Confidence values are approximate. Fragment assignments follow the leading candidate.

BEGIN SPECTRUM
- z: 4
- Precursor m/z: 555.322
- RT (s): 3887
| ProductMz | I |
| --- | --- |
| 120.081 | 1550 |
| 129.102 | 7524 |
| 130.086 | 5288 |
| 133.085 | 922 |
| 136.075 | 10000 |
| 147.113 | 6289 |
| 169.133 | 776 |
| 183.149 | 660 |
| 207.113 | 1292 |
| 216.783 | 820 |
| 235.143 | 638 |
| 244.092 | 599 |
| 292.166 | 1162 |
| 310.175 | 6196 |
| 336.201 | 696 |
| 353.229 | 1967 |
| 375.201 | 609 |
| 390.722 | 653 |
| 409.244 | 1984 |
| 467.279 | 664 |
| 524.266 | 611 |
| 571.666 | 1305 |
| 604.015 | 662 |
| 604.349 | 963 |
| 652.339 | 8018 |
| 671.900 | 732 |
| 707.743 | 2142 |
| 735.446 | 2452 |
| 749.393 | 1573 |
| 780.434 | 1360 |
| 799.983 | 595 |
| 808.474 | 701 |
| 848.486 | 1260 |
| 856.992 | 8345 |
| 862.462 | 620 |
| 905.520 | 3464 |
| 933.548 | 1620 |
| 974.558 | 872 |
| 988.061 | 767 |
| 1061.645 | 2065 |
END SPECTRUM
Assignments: y1 147.113; y2 310.175; y3 409.244; y4 524.266; y7 862.462; y12++ 735.446; y18+++ 707.743; b7 749.393; b7++ 375.201; b16++ 905.520; b16+++ 604.015; y1-H2O 129.102; y1-NH3 130.086; y2-H2O 292.166; int(QD) 244.092; int(PVR) 353.229; int(PVRPSD) 652.339; immonium Y 136.075; b16+++ isotope 604.349
Best match: PPVRPSDKPLRLPLQDVYK
Conf.: confident
Chemical formula: C102H168N28O27; Matched intensity: 69%; Cleavages seen: 7 of 18; Measured neutral mass: 2217.259 Da; Order not shown by the fragments: P2-D7, K8-L12, P13-Q15

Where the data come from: The digest was prepared with trypsin. The fragmentation method was HCD, and the measurements were made on Q Exactive.